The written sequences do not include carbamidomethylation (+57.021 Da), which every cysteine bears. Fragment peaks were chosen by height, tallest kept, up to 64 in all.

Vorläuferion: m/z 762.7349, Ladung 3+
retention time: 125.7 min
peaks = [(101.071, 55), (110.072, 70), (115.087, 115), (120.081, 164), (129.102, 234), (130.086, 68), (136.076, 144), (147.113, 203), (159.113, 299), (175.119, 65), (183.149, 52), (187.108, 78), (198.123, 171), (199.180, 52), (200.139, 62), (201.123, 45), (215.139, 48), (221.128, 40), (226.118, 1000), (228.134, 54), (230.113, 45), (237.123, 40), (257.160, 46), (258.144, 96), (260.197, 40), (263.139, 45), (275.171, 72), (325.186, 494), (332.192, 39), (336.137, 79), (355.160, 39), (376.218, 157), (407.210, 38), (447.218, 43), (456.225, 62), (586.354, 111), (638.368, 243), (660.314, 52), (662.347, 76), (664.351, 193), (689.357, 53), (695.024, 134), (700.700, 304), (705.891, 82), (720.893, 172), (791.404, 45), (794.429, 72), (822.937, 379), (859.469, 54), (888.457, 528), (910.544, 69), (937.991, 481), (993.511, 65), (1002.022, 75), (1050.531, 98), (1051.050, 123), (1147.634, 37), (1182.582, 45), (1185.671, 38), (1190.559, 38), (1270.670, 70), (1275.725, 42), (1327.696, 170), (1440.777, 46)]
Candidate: not identified
Measured neutral mass: 2285.183 Da

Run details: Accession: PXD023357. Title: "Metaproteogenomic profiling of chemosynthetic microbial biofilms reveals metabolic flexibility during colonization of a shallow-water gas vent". Digest: trypsin.